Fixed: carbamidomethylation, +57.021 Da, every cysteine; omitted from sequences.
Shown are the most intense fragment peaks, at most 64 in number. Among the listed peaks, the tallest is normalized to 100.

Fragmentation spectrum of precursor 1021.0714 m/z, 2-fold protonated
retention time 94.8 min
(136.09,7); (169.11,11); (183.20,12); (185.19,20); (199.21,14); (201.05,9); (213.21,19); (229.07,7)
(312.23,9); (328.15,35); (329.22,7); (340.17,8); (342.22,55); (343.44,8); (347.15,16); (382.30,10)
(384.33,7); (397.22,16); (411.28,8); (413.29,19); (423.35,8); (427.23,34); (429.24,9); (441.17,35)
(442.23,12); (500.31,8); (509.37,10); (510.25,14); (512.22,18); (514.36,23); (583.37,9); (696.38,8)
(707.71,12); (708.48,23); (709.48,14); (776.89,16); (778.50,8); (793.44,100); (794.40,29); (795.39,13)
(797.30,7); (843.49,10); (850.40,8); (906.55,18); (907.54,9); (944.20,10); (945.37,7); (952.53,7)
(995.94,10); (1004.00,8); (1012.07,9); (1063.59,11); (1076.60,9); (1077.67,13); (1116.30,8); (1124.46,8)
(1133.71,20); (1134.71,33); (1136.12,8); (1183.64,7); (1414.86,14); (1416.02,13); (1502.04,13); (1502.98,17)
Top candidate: IDIVVSPAIGGIIPGYETAR 99%
Elemental formula: C93H153N23O28 | Theoretical neutral mass: 2040.1255 Da | Mass error: +1.3 ppm | Bond coverage: 9 of 19 | Protein: Orotate phosphoribosyltransferase (pyrE, A9VYY9) | Residues: 63-82 | Neutral mass: 2040.128 Da | Residues the ladder does not order: I1-I3, P7-I9, G11-I12, P14-E17, T18-R20
Fragment assignments:
- y3, 347.15
- y7, 793.44
- y8, 906.55
- y10, 1076.60
- y11, 1133.71
- y14, 1414.86
- y15, 1502.04
- y17^2, 850.40
- b3, 342.22
- b4, 441.17
- b4-H2O, 423.35
- b8-NH3, 778.50
- a2, 201.05
- a4, 413.29
- parent-H2O^2, 1012.07
- imm(Y), 136.09
- b4+i, 442.23
- y7+i, 794.40
- y8+i, 907.54
- y14+i, 1416.02

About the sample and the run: The sample comes from Methylorubrum extorquens PA1. The peptides come from proteins digested with trypsin. The instrument in this experiment was Orbitrap Fusion; ions were fragmented by HCD. Fragment tolerance: 0.5 m/z.